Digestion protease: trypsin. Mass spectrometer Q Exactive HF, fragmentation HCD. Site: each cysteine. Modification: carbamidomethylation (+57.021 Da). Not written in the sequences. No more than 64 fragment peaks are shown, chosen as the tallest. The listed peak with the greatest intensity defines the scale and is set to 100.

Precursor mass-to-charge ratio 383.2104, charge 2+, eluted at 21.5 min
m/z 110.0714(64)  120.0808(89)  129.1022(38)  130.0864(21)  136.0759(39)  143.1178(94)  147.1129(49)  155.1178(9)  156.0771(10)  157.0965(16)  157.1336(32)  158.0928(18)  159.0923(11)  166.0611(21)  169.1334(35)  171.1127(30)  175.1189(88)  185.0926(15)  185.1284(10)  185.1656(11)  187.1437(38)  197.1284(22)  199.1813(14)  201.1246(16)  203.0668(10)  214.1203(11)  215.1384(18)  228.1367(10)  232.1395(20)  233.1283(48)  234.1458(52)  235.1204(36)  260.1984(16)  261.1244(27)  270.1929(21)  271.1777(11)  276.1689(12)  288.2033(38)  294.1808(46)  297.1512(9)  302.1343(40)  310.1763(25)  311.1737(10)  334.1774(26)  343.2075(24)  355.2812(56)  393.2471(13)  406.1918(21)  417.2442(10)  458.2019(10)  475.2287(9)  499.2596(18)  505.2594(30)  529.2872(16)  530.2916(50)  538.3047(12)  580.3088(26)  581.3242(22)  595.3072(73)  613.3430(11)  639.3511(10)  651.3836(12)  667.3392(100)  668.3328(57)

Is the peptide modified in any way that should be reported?
Modifications to report: none.

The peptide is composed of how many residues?
Peptide length = 7 residues.

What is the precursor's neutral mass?
764.406 Da, where the mass equals 2 times (m/z − 1.00728).

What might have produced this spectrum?
AVSDVFK
P(correct): 0.90
Other candidates: n/a

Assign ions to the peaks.
120.0808: imm F
129.1022: y1-H2O
130.0864: y1-NH3
143.1178: a2
147.1129: y1
171.1127: b2
276.1689: y2-H2O
294.1808: y2
302.1343: int. VSD
393.2471: y3
595.3072: y5

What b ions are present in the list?
b2.

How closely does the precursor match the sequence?
The calculated m/z equals 383.2107; accordingly, the error equals -0.8 ppm.

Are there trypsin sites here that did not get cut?
The peptide contains none.